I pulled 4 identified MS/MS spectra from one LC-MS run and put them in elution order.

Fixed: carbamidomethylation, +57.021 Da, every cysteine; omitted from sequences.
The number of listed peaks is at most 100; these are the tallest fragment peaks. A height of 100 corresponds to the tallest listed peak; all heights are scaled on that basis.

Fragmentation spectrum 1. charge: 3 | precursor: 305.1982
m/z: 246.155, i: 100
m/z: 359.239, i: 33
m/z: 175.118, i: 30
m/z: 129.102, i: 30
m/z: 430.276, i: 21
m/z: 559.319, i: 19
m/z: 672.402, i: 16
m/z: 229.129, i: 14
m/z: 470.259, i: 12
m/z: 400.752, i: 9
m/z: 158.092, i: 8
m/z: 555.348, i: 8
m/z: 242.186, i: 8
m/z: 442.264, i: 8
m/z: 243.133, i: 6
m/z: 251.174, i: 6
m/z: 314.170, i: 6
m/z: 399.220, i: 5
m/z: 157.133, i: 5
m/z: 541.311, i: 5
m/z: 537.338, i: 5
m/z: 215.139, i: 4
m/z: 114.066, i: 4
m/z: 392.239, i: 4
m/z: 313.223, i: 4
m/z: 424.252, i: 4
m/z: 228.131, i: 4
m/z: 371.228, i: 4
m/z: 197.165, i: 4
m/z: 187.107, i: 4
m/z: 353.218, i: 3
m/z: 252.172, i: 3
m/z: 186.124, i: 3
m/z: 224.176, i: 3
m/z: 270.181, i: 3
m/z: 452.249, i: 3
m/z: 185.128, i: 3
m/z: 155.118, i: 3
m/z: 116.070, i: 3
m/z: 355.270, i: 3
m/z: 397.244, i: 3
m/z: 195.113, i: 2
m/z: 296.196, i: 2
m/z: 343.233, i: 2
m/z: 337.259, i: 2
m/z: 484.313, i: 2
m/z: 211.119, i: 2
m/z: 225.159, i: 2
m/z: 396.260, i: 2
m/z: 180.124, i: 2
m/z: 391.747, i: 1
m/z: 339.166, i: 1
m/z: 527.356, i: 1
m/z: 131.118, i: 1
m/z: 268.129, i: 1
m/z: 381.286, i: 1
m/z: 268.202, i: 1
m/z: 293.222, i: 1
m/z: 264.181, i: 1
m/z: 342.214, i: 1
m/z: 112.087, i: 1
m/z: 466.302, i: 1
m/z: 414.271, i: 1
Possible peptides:
1. LKLEAIAR - confident
Interpreted peaks: 112.09 R-NH3 immonium | 157.13 internal AI-CO | 158.09 y1-NH3 | 175.12 y1 | 180.12 y3²⁺ | 185.13 internal AI | 215.14 internal LE-CO | 224.18 b2-H2O | 225.16 b2-NH3 | 229.13 y2-NH3 | 242.19 b2 | 243.13 internal LE | 246.16 y2 | 314.17 internal LEA | 337.26 b3-H2O | 342.21 y3-NH3 | 353.22 internal KLE-H2O | 355.27 b3 | 359.24 y3 | 371.23 internal KLE | 391.75 y7-H2O²⁺ | 392.24 y7-NH3²⁺ | 400.75 y7²⁺ | 430.28 y4 | 442.26 internal KLEA | 466.30 b4-H2O | 484.31 b4 | 527.36 a5 | 537.34 b5-H2O | 541.31 y5-H2O | 555.35 b5 | 559.32 y5 | 672.40 y6

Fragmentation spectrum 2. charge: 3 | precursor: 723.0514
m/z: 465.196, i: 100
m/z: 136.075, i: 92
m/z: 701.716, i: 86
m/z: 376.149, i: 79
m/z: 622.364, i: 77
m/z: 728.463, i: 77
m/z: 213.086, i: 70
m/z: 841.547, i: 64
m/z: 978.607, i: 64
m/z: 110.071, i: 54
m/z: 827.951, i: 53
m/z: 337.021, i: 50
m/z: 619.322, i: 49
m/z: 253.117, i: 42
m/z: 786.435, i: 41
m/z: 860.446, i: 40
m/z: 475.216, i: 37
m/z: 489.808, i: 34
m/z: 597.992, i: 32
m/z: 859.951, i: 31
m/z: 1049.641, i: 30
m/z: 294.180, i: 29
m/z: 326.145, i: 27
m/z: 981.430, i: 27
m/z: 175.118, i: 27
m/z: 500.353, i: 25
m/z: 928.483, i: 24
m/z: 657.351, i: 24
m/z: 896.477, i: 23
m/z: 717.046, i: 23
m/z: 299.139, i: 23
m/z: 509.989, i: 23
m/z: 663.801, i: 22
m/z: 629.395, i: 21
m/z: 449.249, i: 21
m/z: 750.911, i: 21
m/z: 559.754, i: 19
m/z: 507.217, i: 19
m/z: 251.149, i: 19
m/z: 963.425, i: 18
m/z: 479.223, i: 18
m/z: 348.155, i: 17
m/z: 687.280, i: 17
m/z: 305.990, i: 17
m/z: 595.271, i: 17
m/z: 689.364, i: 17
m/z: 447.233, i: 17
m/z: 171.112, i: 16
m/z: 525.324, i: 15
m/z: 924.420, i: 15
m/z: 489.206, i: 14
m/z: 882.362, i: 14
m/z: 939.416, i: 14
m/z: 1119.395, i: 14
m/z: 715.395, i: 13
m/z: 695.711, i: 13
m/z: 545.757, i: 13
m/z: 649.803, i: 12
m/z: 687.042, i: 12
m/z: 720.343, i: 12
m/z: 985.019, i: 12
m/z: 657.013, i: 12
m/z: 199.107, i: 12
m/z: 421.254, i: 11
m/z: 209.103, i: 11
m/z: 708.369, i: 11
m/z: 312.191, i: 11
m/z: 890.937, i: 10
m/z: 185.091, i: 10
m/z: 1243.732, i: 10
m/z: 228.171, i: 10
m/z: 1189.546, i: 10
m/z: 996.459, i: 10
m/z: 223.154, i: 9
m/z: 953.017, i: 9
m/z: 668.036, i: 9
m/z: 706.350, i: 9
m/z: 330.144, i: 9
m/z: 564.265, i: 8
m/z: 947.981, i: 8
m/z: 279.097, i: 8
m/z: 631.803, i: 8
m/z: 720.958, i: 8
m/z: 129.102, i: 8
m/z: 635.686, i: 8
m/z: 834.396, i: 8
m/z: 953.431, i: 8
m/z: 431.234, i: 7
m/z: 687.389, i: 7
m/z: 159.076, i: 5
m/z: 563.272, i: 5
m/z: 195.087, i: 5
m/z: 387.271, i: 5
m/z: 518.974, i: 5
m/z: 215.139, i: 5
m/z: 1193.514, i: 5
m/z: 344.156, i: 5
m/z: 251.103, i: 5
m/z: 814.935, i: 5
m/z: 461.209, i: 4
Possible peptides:
1. TPLHM[Oxidation]AAADGHAHIVELLVR - confident
Interpreted peaks: 110.07 H immonium | 171.11 a2 | 175.12 y1 | 195.09 internal GH | 199.11 b2 | 209.10 internal HA | 223.15 internal LH-CO | 251.15 internal LH | 294.18 b3-H2O | 312.19 b3 | 387.27 y3 | 421.25 a4 | 431.23 b4-H2O | 449.25 b4 | 489.81 y8²⁺ | 500.35 y4 | 525.32 y9²⁺ | 559.75 b11²⁺ | 595.27 b12²⁺ | 619.32 y17³⁺ | 622.36 y11²⁺ | 629.40 y5 | 657.01 y18³⁺ | 657.35 y18³⁺ isotope | 663.80 b13²⁺ | 689.36 y19³⁺ | 701.72 prec-CH4SO³⁺ | 715.40 y13²⁺ | 717.05 prec-H2O³⁺ | 720.34 b14²⁺ | 728.46 y6 | 750.91 y14²⁺ | 786.44 y15²⁺ | 827.95 y16-CH4SO²⁺ | 834.40 b16²⁺ | 841.55 y7 | 859.95 y16²⁺ | 860.45 y16²⁺ isotope | 890.94 b17²⁺ | 896.48 y17-CH4SO²⁺ | 924.42 b9 | 928.48 y17²⁺ | 953.02 y18-CH4SO²⁺ | 963.43 b10-H2O | 978.61 y8 | 985.02 y18²⁺ | 1049.64 y9 | 1189.55 b12 | 1243.73 y11

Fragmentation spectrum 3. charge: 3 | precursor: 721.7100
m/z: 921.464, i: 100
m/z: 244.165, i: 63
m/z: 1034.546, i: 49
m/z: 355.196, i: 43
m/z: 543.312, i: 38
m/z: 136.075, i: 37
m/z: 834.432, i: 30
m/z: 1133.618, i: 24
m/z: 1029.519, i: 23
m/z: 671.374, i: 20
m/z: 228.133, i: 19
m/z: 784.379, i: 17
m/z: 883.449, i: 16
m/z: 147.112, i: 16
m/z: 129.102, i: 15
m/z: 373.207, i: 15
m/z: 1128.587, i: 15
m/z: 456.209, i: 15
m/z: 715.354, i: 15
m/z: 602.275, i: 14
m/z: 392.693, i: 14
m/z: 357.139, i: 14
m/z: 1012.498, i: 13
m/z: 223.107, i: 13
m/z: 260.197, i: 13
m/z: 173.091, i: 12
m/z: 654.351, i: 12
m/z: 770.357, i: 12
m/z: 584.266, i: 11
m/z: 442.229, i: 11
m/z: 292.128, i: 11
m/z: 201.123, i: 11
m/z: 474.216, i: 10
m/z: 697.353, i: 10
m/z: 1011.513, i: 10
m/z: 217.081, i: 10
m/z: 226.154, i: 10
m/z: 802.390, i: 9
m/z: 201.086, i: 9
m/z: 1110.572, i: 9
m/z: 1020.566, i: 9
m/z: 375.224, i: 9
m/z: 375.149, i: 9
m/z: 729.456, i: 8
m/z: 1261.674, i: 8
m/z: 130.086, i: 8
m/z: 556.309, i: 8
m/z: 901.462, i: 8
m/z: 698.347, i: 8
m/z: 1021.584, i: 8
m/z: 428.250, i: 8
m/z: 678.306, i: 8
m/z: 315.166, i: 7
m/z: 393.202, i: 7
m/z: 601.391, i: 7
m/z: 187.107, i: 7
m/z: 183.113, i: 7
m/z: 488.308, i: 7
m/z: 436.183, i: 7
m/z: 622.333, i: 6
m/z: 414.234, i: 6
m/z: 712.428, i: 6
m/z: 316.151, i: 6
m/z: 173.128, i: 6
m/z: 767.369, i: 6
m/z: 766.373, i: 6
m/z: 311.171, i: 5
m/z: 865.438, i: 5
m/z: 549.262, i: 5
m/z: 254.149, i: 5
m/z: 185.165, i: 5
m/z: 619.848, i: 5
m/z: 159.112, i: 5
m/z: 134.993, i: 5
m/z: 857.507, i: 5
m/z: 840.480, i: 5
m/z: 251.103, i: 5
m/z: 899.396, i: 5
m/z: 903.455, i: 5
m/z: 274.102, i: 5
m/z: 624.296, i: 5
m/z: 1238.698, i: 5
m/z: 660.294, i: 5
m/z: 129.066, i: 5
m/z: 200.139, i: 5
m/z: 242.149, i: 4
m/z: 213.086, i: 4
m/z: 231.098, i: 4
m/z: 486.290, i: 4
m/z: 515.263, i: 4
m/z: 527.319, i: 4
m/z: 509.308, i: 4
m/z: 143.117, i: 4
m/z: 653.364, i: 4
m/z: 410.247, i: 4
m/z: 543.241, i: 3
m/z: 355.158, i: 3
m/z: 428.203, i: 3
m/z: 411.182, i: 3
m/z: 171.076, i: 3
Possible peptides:
1. TDGTVQLSVQVISYQGIEPK with an M+1 precursor - probable
Interpreted peaks: 129.10 y1-H2O | 130.09 y1-NH3 | 136.08 Y immonium | 147.11 y1 | 173.13 internal TV-CO | 183.11 internal TV-H2O | 187.11 y3²⁺ | 200.14 internal VQ-CO | 201.12 internal TV | 217.08 b2 | 223.11 internal SY-CO | 226.15 y2-H2O | 228.13 internal VQ | 242.15 internal QL | 244.17 y2 | 251.10 internal SY | 274.10 b3 | 292.13 internal YQ | 315.17 internal SVQ | 355.20 y3-H2O | 357.14 b4-H2O | 373.21 y3 | 375.15 b4 | 414.23 internal SVQV | 428.25 internal VQLS | 436.18 internal SYQG | 456.21 b5-H2O | 474.22 b5 | 486.29 y4 | 543.31 y5 | 584.27 b6-H2O | 602.28 b6 | 622.33 y11-H2O²⁺ | 653.36 y6-H2O | 671.37 y6 | 697.35 b7-H2O | 715.35 b7 | 784.38 b8-H2O | 802.39 b8 | 834.43 y7 | 883.45 b9-H2O | 901.46 b9 | 903.46 y8-H2O | 921.46 y8 | 1011.51 b10-H2O | 1012.50 b10-NH3 | 1029.52 b10 | 1034.55 y9 | 1110.57 b11-H2O | 1128.59 b11 | 1133.62 y10 | 1261.67 y11

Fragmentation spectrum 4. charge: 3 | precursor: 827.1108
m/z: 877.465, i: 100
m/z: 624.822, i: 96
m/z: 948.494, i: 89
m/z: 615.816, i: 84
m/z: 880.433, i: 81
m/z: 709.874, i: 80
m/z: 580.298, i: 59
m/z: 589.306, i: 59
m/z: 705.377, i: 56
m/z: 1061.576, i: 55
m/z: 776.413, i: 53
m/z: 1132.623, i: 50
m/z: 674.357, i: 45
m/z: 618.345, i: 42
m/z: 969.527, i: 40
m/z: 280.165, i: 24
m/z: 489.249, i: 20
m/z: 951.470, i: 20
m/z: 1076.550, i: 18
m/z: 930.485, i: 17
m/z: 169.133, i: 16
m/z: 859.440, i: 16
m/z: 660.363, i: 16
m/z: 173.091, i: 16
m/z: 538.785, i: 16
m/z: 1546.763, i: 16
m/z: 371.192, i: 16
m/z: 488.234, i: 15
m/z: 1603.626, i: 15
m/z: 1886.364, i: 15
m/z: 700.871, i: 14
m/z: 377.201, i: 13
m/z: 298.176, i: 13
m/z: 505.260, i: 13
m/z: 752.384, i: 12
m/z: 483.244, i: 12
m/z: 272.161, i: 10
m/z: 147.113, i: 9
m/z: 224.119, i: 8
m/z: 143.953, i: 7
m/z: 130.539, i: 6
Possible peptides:
1. MQ[Deamidated]LHGIAQPVTAVALATASLQTEK - probable
2. MQLHGIAQ[Deamidated]PVTAVALATASLQTEK - unlikely
Interpreted peaks (top candidate): 147.11 y1 | 173.09 internal TA | 272.16 internal VTA | 280.17 internal PVT-H2O | 298.18 internal PVT | 377.20 y3 | 488.23 y4-NH3 | 489.25 b9²⁺ | 505.26 y4 | 538.79 b10²⁺ | 580.30 b11-H2O²⁺ | 589.31 b11²⁺ | 615.82 b12-H2O²⁺ | 618.35 y5 | 624.82 b12²⁺ | 674.36 b13²⁺ | 700.87 b14-H2O²⁺ | 705.38 y6 | 709.87 b14²⁺ | 752.38 b7 | 776.41 y7 | 859.44 y8-H2O | 877.47 y8 | 880.43 b8 | 930.49 y9-H2O | 948.49 y9 | 1061.58 y10 | 1076.55 b10 | 1132.62 y11

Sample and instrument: This one is from Homo sapiens. Digestion protease: trypsin. Ion dissociation was performed by HCD.